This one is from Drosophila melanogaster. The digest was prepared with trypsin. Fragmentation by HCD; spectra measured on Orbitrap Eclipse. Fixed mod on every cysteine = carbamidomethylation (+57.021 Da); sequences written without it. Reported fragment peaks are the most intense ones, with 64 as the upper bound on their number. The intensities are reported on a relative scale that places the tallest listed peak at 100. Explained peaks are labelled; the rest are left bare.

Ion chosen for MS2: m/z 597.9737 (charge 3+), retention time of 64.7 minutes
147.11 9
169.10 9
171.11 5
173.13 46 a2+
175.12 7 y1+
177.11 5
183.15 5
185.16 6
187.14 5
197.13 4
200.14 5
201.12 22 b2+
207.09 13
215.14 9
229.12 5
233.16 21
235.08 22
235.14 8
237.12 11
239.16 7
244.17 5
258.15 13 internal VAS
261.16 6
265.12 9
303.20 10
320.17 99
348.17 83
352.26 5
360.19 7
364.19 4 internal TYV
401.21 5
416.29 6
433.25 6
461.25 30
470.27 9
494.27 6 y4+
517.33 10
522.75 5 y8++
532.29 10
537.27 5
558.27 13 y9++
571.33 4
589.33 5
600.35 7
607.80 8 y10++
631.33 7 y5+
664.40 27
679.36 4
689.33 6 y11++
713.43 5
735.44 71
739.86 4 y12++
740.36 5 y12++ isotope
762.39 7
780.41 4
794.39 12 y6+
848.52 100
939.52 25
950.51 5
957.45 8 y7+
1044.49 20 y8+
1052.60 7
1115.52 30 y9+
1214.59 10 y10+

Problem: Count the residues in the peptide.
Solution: It has 15 residues.

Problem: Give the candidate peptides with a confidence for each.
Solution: {"SILTYVASYYHTFAR": 0.99}
Apparently also in the isolation window: FLEVIKPFCSILPEIAKPER, 4+, precursor 597.34. Ions: b2+ 261.16, y3+ 401.21, y5+ 600.35, y6+ 713.43, y8+ 939.52, y9+ 1052.60